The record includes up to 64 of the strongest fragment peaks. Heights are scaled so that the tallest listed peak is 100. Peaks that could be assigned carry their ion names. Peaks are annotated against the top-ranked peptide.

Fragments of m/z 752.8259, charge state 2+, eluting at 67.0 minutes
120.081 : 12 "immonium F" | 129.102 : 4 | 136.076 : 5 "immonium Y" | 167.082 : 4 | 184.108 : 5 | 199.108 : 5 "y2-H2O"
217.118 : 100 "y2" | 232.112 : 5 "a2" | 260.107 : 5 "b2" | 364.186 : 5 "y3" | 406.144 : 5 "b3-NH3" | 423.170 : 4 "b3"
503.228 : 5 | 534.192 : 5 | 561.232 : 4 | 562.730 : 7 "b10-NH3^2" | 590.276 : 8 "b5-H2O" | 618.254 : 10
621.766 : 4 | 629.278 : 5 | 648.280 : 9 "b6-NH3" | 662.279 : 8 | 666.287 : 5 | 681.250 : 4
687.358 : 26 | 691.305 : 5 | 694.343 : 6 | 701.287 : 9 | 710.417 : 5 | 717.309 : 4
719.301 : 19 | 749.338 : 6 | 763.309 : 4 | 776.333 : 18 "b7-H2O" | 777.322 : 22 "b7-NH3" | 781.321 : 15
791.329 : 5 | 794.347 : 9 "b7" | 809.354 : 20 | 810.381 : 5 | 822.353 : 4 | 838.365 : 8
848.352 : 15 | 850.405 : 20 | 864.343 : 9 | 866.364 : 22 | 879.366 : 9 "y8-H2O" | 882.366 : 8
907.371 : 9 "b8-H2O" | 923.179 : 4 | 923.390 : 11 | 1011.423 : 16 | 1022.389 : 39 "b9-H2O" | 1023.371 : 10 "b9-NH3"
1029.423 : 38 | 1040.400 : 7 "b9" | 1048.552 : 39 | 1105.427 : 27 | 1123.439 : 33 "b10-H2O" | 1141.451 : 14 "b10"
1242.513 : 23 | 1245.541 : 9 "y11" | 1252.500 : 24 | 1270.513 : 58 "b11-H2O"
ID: QMYGKGEMDTFPT
Match confidence: 0.99
Elemental formula: C65H97N15O22S2
Precursor mass error: -0.1 ppm
Cleavages seen: 6 of 12
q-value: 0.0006
Protein match: ATP synthase peripheral stalk subunit F6, mitochondrial (Atp5pf, P97450)
Residues: 80-92
Observed mass: 1503.637 Da

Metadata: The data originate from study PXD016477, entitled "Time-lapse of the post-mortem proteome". The sample was obtained from Mus musculus. Recorded for this sample: strain: CBB6F1; material: mandible (dentary); genotype: wild type; treatment: post-mortem at 21 °C; time: 24 h post-mortem. The proteins underwent trypsin digestion. The data come from Q Exactive.